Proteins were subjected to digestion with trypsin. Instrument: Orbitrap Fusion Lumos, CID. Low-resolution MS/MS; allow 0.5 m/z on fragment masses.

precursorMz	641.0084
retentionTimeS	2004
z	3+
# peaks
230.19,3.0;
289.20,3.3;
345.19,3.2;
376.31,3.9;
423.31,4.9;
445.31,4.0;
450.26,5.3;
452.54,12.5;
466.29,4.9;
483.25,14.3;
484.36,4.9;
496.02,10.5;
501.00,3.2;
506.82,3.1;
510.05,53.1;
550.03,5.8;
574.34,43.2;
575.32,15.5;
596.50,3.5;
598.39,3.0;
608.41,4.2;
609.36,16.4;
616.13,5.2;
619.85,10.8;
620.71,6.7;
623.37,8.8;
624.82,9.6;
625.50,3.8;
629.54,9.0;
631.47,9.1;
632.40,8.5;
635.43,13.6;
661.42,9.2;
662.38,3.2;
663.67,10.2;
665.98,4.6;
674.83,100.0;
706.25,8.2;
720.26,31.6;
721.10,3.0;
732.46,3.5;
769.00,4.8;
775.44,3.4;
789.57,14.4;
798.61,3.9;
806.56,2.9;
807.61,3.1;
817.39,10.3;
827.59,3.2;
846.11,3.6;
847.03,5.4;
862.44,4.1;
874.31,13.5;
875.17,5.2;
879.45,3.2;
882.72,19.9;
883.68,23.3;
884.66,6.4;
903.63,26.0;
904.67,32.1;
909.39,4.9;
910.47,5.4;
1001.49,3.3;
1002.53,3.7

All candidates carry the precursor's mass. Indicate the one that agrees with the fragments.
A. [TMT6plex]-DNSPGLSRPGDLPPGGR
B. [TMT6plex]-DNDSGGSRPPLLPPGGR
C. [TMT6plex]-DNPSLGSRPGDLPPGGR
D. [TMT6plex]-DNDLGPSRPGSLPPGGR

Choose B, [TMT6plex]-DNDSGGSRPPLLPPGGR. Totals of matched b and y ions: 8 for A, 17 for B, 8 for C and 11 for D.

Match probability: 0.99
Assignments:
289.20	y(3)
483.25	y(5)
596.50	y(6)
806.56	y(8)
903.63	y(9)
452.54	y(9)++
674.83	y(14)++
345.19	b(1)
574.34	b(3)
661.42	b(4)
775.44	b(6)
862.44	b(7)
510.05	b(8)++
663.67	b(11)++
720.26	b(12)++
817.39	b(14)++
874.31	b(16)++
466.29	y(5)-NH3
635.43	p-H2O+++
484.36	y(5) M+1
575.32	b(3) M+1
662.38	b(4) M+1